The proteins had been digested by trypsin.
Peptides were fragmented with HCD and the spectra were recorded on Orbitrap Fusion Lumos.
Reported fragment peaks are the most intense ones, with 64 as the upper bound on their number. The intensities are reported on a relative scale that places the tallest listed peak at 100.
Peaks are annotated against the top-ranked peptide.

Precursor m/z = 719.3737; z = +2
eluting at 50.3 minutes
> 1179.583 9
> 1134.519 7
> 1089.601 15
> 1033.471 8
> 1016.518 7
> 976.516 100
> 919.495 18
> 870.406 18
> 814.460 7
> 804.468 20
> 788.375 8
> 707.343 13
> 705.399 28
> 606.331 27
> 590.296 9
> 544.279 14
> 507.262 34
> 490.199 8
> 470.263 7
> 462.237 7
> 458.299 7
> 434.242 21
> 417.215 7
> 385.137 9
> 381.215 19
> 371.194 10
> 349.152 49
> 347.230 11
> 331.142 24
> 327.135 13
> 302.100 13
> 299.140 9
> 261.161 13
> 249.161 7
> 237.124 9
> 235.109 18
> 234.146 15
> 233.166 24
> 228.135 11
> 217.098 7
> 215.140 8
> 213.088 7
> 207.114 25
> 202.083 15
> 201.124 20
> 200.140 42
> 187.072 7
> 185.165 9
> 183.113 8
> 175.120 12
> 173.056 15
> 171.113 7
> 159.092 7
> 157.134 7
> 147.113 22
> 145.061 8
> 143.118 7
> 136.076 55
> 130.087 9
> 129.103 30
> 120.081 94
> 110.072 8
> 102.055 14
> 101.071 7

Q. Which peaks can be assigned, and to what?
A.
ion	m/z
Imm-F	120.081
y1-H2O	129.103
y1-NH3	130.087
internal IG-CO	143.118
internal GD-CO	145.061
y1	147.113
internal IG	171.113
internal GD	173.056
internal TV-H2O	183.113
internal NI-CO	200.140
internal TV	201.124
internal SN	202.083
a2	207.114
b2-H2O	217.098
internal NI	228.135
b2	235.109
b3-H2O	331.142
y3	347.230
b3	349.152
internal GDVV	371.194
a4	434.242
b4	462.237
y4	507.262
y5	606.331
y6	705.399
y7	804.468
y8	919.495
y9	976.516
y10	1089.601

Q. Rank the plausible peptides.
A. FSNIGDVVVC(+57.02)TVK
Probability: 0.99

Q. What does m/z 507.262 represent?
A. The ion observed at m/z 507.262 is y4. It represents the last 4 residues (CTVK), charge 1+.

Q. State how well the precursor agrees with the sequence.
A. The calculated m/z is 719.3740, so the error is -0.4 ppm.

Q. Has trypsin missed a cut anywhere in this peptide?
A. None.

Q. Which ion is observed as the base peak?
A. Peak at m/z 976.516, assigned y9: the last 9 residues (GDVVVCTVK), charge 1+.